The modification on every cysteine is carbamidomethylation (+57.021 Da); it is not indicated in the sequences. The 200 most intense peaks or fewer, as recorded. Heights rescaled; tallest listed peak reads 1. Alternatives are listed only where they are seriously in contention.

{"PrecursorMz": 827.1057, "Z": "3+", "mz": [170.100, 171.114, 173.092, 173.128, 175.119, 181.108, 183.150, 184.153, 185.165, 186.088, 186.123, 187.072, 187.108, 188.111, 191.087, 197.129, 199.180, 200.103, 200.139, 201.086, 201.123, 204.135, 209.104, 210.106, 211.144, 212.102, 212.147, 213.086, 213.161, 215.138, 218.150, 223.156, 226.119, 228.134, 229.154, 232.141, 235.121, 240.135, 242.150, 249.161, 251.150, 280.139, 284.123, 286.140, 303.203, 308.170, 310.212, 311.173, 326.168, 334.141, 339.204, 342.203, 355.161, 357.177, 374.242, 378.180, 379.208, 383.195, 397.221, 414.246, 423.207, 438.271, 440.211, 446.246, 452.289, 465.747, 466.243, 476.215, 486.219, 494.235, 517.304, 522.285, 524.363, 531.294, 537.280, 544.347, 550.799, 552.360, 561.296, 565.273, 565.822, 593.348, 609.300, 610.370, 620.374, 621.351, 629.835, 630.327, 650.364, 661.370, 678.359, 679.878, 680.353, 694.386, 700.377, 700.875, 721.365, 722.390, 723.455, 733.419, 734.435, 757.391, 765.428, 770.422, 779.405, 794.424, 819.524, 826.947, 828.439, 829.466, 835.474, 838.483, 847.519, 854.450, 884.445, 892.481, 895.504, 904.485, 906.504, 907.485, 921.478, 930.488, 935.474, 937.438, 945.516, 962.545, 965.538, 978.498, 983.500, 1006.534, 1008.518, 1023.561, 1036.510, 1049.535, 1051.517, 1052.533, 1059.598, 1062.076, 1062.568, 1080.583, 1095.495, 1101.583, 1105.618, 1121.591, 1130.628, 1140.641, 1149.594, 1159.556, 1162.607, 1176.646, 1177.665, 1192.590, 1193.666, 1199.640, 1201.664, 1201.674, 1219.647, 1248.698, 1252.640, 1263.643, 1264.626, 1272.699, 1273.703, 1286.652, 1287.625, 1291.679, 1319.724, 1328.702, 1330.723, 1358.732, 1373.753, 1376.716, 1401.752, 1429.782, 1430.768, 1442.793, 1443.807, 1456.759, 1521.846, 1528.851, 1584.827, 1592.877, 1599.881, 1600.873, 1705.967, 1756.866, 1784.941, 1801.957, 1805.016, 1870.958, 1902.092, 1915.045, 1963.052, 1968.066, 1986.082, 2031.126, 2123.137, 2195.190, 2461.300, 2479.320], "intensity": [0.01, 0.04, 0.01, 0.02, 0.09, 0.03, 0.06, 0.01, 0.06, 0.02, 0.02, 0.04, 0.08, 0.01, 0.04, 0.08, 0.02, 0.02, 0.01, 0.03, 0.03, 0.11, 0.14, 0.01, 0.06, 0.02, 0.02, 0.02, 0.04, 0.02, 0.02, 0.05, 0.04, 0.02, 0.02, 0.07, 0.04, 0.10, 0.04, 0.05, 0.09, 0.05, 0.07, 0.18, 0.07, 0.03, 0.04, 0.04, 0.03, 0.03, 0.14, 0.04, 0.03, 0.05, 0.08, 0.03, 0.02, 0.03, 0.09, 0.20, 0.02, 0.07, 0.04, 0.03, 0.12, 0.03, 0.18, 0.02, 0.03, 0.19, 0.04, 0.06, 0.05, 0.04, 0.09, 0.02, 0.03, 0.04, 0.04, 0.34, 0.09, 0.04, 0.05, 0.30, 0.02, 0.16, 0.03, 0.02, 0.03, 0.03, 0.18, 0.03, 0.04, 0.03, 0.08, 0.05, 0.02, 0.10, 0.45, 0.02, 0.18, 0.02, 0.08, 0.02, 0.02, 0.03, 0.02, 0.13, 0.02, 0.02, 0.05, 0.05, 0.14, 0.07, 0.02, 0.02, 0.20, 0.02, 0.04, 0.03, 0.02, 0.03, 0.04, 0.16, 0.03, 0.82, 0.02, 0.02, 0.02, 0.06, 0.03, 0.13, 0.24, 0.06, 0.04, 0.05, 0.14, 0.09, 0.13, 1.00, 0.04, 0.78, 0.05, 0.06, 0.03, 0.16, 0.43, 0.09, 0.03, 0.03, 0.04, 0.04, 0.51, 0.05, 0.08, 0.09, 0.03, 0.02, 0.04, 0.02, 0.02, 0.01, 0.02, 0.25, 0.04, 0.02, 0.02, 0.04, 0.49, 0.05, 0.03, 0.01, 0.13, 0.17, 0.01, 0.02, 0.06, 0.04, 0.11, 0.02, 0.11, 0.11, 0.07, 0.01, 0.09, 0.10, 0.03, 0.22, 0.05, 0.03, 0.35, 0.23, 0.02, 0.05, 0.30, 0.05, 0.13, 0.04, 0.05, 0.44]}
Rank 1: ADVAHAIGSDVLHLGQGDLPVPAAR
Probability: 0.99
Competing matches: none
Mods: none
Precursor error: -1.1 ppm
Bond coverage: 19 of 24
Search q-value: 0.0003
Species: Streptomyces rimosus
Residues whose order the peaks leave open: A1-D2, G8-S9, P20-V21, P22-A24
Peaks accounted for: y1 (175.119), y4 (414.246), y6 (610.370), y7 (723.455), y8 (838.483), y9 (895.504), y10 (1023.561), y11 (1080.583), y12 (1193.666), y13 (1330.723), y14 (1443.807), y16++ (829.466), y18 (1801.957), y19 (1915.045), y20 (1986.082), y21 (2123.137), y21++ (1062.076), b2 (187.072), b3 (286.140), b4 (357.177), b5 (494.235), b6 (565.273), b7 (678.359), b10 (937.438), b11 (1036.510), b12 (1149.594), b13 (1286.652), b14++ (700.377), b15 (1456.759), b16 (1584.827), b18 (1756.866), b19++ (935.474), y4-NH3 (397.221), y6-NH3 (593.348), y10-NH3 (1006.534), y12-NH3 (1176.646), y18-NH3 (1784.941), y18-H2O++ (892.481), y20-H2O (1968.066), a5 (466.243), a6 (537.280), a7 (650.364), a11 (1008.518), a12 (1121.591), p (2479.320), internal-VA (171.114), internal-AH-CO (181.108), internal-LP-CO (183.150), internal-VL-CO (185.165), internal-GQ (186.088), internal-PV (197.129), internal-AH (209.104), internal-LP (211.144), internal-VL (213.161), internal-LH-CO (223.156), internal-PAA (240.135), internal-AIG (242.150), internal-LH (251.150), internal-AHA (280.139), internal-VAH (308.170), internal-LPV (310.212), internal-VPAA (339.204), internal-VAHA (379.208), internal-GDLP (383.195), internal-LP-CO 13C (184.153), internal-AH 13C (210.106), internal-LP 13C (212.147), b14++ 13C (700.875)

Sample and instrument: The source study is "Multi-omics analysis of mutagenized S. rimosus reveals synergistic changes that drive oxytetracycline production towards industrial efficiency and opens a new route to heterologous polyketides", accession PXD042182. Species sampled: Streptomyces rimosus subsp. rimosus. Experimental condition: material: cells. The proteins had been digested by trypsin. Tandem mass spectra were obtained on Q Exactive HF. Fragment m/z values are singly charged equivalents where a charge could be assigned, and as recorded otherwise.